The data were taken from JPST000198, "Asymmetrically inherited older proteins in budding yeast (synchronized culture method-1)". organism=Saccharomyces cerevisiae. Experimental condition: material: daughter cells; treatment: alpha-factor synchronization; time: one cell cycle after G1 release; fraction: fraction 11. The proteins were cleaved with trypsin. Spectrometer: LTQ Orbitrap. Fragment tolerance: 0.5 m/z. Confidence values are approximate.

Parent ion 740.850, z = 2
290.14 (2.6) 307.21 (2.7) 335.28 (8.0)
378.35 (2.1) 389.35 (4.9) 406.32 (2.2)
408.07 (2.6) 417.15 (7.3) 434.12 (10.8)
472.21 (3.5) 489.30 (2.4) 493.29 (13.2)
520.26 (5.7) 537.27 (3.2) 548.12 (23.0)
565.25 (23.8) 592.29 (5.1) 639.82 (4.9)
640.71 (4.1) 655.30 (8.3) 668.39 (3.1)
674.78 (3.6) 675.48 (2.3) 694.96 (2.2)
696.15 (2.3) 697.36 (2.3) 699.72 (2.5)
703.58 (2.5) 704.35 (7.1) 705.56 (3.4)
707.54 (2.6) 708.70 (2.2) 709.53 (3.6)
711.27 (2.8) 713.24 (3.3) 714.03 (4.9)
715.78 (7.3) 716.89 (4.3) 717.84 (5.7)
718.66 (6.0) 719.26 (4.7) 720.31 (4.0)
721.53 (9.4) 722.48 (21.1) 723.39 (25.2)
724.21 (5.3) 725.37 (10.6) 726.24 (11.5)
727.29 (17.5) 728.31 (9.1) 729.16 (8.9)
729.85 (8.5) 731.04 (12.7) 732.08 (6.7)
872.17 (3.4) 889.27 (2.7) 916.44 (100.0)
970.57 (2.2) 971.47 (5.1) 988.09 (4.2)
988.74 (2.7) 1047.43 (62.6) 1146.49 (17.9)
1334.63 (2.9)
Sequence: GNYVMPNLVDAC(cam)K (prob. 99%)
Calculated mass: 1479.6850 Da; Backbone bonds with an ion: 8 of 12; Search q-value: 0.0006; From protein: U3 small nucleolar ribonucleoprotein protein IMP4 (IMP4, P53941); Location: 120-132
Assignments:
290.14 (2.6)[y2-NH3] 307.21 (2.7)[unknown] 335.28 (8.0)[b3]
378.35 (2.1)[y3] 389.35 (4.9)[unknown] 406.32 (2.2)[a4]
408.07 (2.6)[unknown] 417.15 (7.3)[b4-NH3] 434.12 (10.8)[b4]
472.21 (3.5)[unknown] 489.30 (2.4)[unknown] 493.29 (13.2)[y4]
520.26 (5.7)[unknown] 537.27 (3.2)[a5] 548.12 (23.0)[b5-NH3]
565.25 (23.8)[b5] 592.29 (5.1)[y5] 639.82 (4.9)[unknown]
640.71 (4.1)[unknown] 655.30 (8.3)[y11(2+)] 668.39 (3.1)[unknown]
674.78 (3.6)[unknown] 675.48 (2.3)[unknown] 694.96 (2.2)[unknown]
696.15 (2.3)[unknown] 697.36 (2.3)[unknown] 699.72 (2.5)[unknown]
703.58 (2.5)[unknown] 704.35 (7.1)[unknown] 705.56 (3.4)[unknown]
707.54 (2.6)[unknown] 708.70 (2.2)[unknown] 709.53 (3.6)[unknown]
711.27 (2.8)[unknown] 713.24 (3.3)[unknown] 714.03 (4.9)[unknown]
715.78 (7.3)[unknown] 716.89 (4.3)[unknown] 717.84 (5.7)[unknown]
718.66 (6.0)[unknown] 719.26 (4.7)[unknown] 720.31 (4.0)[unknown]
721.53 (9.4)[unknown] 722.48 (21.1)[unknown] 723.39 (25.2)[unknown]
724.21 (5.3)[unknown] 725.37 (10.6)[unknown] 726.24 (11.5)[unknown]
727.29 (17.5)[unknown] 728.31 (9.1)[unknown] 729.16 (8.9)[unknown]
729.85 (8.5)[unknown] 731.04 (12.7)[unknown] 732.08 (6.7)[unknown]
872.17 (3.4)[unknown] 889.27 (2.7)[b8] 916.44 (100.0)[y8]
970.57 (2.2)[b9-H2O] 971.47 (5.1)[b9-NH3] 988.09 (4.2)[unknown]
988.74 (2.7)[unknown] 1047.43 (62.6)[y9] 1146.49 (17.9)[y10]
1334.63 (2.9)[b12]